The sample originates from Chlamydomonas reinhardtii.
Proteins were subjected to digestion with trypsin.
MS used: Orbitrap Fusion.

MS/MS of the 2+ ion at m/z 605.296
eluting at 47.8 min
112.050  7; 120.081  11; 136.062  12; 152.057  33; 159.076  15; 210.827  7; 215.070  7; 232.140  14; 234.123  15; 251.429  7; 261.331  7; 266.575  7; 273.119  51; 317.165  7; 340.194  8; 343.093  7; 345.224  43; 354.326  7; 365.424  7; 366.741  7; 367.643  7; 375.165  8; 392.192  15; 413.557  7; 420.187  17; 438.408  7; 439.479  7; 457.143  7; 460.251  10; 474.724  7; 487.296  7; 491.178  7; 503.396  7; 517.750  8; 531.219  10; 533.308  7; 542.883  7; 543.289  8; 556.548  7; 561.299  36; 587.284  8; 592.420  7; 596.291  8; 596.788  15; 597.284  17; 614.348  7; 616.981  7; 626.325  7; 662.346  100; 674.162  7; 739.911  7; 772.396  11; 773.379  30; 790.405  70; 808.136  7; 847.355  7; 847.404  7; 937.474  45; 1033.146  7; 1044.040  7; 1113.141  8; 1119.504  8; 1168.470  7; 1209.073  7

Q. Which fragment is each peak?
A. y(6) at 662.346 | y(7) at 790.405 | b(3) at 273.119 | y(8) at 937.474 | y(3) at 345.224 | y(5) at 561.299 | y(7)-NH3 at 773.379 | b(4) at 420.187 | precursor-NH3^2+i at 597.284 | precursor-NH3^2 at 596.788 | b(2) at 159.076 | a(4) at 392.192 | y(2) at 232.140 | y(7)-H2O at 772.396 | F immonium at 120.081 | b(5)-NH3 at 531.219 | y(4) at 460.251 | y(9)-NH3^2 at 517.750 | y(5)-H2O at 543.289 | precursor-H2O^2 at 596.291 | b(8)-H2O at 847.355

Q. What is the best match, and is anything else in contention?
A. {"TGNFQTTDLGR": "99%"}

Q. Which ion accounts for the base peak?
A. It is y(6) at m/z 662.346: the last 6 residues (TTDLGR), charge 1+.

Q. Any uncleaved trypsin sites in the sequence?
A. No site was missed.

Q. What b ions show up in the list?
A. b2, b3 and b4.

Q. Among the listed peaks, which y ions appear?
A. y2, y3, y4, y5, y6, y7 and y8.